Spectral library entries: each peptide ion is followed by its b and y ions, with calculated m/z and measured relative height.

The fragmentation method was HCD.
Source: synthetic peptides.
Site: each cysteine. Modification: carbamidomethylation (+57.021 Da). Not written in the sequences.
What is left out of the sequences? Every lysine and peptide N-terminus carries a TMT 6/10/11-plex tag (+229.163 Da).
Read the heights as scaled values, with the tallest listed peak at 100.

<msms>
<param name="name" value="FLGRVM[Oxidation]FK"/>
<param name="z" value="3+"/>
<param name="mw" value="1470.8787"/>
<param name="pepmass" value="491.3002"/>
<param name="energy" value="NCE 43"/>
<mzs>352.226 376.276 377.239 401.760 475.278 490.323 523.344 547.344 548.331 670.380 703.445 802.514 1095.655</mzs>
<intensities>40 78 92 2 2 100 70 50 22 3 5 3 38</intensities>
<ann>"b4^2+" "y1" "b1" "b5^2+" "b6^2+" "b2" "y2" "b3" "y7^2+" "y3" "b4" "b5" "y7"</ann>
</msms>

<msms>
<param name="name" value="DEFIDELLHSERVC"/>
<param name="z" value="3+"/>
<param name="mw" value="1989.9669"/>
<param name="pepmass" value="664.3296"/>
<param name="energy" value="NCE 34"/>
<mzs>179.048 278.117 345.197 394.179 434.218 450.721 474.240 507.263 563.261 571.785 621.308 629.298 650.293 671.348 714.864 734.392 779.385 787.352 849.419 857.436 900.436 978.462 1013.520 1091.546 1142.562 1204.630 1257.589</mzs>
<intensities>14 3 8 78 10 11 21 5 15 7 53 2 99 4 2 26 2 100 80 3 39 89 7 41 3 15 5</intensities>
<ann>"y1" "y2" "b1" "y6^2+" "y3" "y7^2+" "b2" "y8^2+" "y4" "y9^2+" "b3" "y10^2+" "y5" "b9^2+" "b10^2+" "b4" "b11^2+" "y6" "b5" "b12^2+" "y7" "b6" "y8" "b7" "y9" "b8" "y10"</ann>
</msms>

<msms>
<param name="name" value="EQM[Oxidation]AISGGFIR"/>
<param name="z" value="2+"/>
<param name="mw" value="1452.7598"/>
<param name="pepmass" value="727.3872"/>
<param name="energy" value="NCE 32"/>
<mzs>175.119 359.213 487.271 820.468</mzs>
<intensities>100 67 33 33</intensities>
<ann>"y1" "b1" "b2" "y8"</ann>
</msms>

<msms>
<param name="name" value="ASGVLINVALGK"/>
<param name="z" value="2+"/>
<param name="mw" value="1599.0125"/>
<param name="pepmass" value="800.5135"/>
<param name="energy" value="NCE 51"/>
<mzs>301.207 376.276 388.239 433.297 445.261 544.329 546.381 617.418 657.413 716.487 770.497 884.540 983.609</mzs>
<intensities>37 10 37 21 100 93 9 7 53 2 11 12 1</intensities>
<ann>"b1" "y1" "b2" "y2" "b3" "b4" "y3" "y4" "b5" "y5" "b6" "b7" "b8"</ann>
</msms>

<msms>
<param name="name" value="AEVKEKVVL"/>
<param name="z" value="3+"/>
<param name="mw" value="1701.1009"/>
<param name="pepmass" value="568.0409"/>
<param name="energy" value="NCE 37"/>
<mzs>132.102 231.170 301.207 430.250 443.792 508.313 529.318 587.402 636.936 686.942 687.497 701.458 736.476 816.539</mzs>
<intensities>6 33 78 100 39 89 33 39 78 11 39 56 22 17</intensities>
<ann>"y1" "y2" "b1" "b2" "b4^2+" "b5^2+" "b3" "y6^2+" "y7^2+" "b6^2+" "y4" "y8^2+" "b7^2+" "y5"</ann>
</msms>

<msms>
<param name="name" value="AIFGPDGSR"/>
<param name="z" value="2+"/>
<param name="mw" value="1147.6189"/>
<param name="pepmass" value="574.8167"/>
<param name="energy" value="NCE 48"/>
<mzs>175.119 262.151 301.207 319.172 414.291 434.199 531.252 561.360 588.274 618.381 735.342 830.461 848.426</mzs>
<intensities>40 4 79 100 41 12 2 14 2 16 3 1 1</intensities>
<ann>"y1" "y2" "b1" "y3" "b2" "y4" "y5" "b3" "y6" "b4" "y7" "b6" "y8"</ann>
</msms>

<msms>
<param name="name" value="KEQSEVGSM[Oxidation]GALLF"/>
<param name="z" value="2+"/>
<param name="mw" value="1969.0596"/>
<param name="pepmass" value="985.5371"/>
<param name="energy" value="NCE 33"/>
<mzs>166.086 279.170 587.428 608.851 652.367 716.471 725.884 754.380 789.914 844.529 846.456 902.998 931.561 1060.604 1159.672 1216.694 1303.726 1578.820</mzs>
<intensities>2 8 7 15 27 5 20 65 100 4 42 8 3 12 8 5 4 1</intensities>
<ann>"y1" "y2" "b1" "b7^2+" "b8^2+" "b2" "b9^2+" "y7" "b11^2+" "b3" "b12^2+" "b13^2+" "b4" "b5" "b6" "b7" "b8" "b11"</ann>
</msms>

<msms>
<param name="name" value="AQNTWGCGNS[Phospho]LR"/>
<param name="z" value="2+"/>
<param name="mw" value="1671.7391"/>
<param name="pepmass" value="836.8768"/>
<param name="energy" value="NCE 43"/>
<mzs>175.119 288.203 301.207 429.266 543.309 644.357 830.436 887.457 1047.488 1218.552</mzs>
<intensities>100 56 80 53 60 58 29 23 8 6</intensities>
<ann>"y1" "y2" "b1" "b2" "b3" "b4" "b5" "b6" "b7" "b9"</ann>
</msms>

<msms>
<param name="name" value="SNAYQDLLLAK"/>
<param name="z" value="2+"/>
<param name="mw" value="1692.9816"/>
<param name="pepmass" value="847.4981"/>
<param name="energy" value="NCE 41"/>
<mzs>317.202 376.276 431.245 447.313 502.282 560.397 665.346 673.481 786.565 793.404 901.592 908.431 1021.515 1029.651 1134.599 1192.714 1247.683 1263.751 1318.720</mzs>
<intensities>21 46 38 40 45 30 31 17 17 15 8 100 36 5 21 4 8 2 3</intensities>
<ann>"b1" "y1" "b2" "y2" "b3" "y3" "b4" "y4" "y5" "b5" "y6" "b6" "b7" "y7" "b8" "y8" "b9" "y9" "b10"</ann>
</msms>

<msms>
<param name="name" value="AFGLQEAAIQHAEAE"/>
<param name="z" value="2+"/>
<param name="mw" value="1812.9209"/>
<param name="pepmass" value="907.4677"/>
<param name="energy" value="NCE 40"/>
<mzs>148.060 219.098 301.207 448.276 505.297 556.236 618.381 698.383 733.901 746.440 875.482 946.520 1017.557 1130.641 1258.699</mzs>
<intensities>6 9 50 33 66 14 100 3 3 66 78 86 100 27 13</intensities>
<ann>"y1" "y2" "b1" "b2" "b3" "y5" "b4" "b11^2+" "b12^2+" "b5" "b6" "b7" "b8" "b9" "b10"</ann>
</msms>

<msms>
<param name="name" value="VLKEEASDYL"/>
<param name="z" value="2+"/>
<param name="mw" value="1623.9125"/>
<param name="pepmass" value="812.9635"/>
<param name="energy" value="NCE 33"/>
<mzs>295.165 329.239 442.323 529.337 564.855 608.371 665.885 747.416 1057.666 1183.604 1296.688</mzs>
<intensities>3 8 4 15 10 7 100 23 1 1 3</intensities>
<ann>"y2" "b1" "b2" "b5^2+" "b6^2+" "b7^2+" "b8^2+" "b9^2+" "b5" "y8" "y9"</ann>
</msms>

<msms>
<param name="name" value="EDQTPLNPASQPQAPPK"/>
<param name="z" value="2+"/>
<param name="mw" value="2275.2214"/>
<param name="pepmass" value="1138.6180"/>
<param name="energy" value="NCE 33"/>
<mzs>359.213 376.276 473.328 474.240 570.381 602.298 625.359 641.418 703.346 787.449 866.530 913.483 994.588 1027.526 1081.620 1195.616 1249.710 1282.648 1363.753 1410.706 1573.890 1635.818 1706.855</mzs>
<intensities>4 24 9 17 100 9 1 14 25 1 29 7 2 23 3 4 8 3 1 7 2 1 2</intensities>
<ann>"b1" "y1" "y2" "b2" "y3" "b3" "y10^2+" "y4" "b4" "y13^2+" "y6" "b6" "y7" "b7" "y8" "b9" "y10" "b10" "y11" "b11" "y13" "b13" "b14"</ann>
</msms>

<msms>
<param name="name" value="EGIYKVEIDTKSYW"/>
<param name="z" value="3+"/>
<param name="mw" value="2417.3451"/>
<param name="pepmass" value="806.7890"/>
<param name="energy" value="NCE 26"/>
<mzs>205.097 359.213 416.234 525.323 529.318 574.858 639.379 692.382 695.921 753.434 803.958 812.450 863.993 913.498 945.524 1028.525 1030.577 1141.609 1270.652</mzs>
<intensities>5 14 3 15 9 20 55 3 24 100 10 5 5 30 8 5 14 8 3</intensities>
<ann>"y1" "b1" "b2" "b5^2+" "b3" "b6^2+" "b7^2+" "b4" "b8^2+" "b9^2+" "b10^2+" "y4" "y10^2+" "y5" "y11^2+" "y6" "y13^2+" "y7" "y8"</ann>
</msms>

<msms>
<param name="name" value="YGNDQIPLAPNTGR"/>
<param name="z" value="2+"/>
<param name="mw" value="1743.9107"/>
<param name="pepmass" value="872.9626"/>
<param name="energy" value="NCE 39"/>
<mzs>175.119 232.140 333.188 393.234 447.231 450.255 544.284 564.298 615.321 679.325 728.405 807.383 825.458 920.468 938.542 1017.520 1066.600 1130.604 1181.627 1201.641 1295.670 1352.692 1570.806</mzs>
<intensities>27 11 10 33 4 14 47 14 19 100 5 81 67 36 10 4 28 7 4 4 2 7 3</intensities>
<ann>"y1" "y2" "y3" "b1" "y4" "b2" "y5" "b3" "y6" "b4" "y7" "b5" "y8" "b6" "y9" "b7" "y10" "b8" "y11" "b9" "y12" "y13" "b13"</ann>
</msms>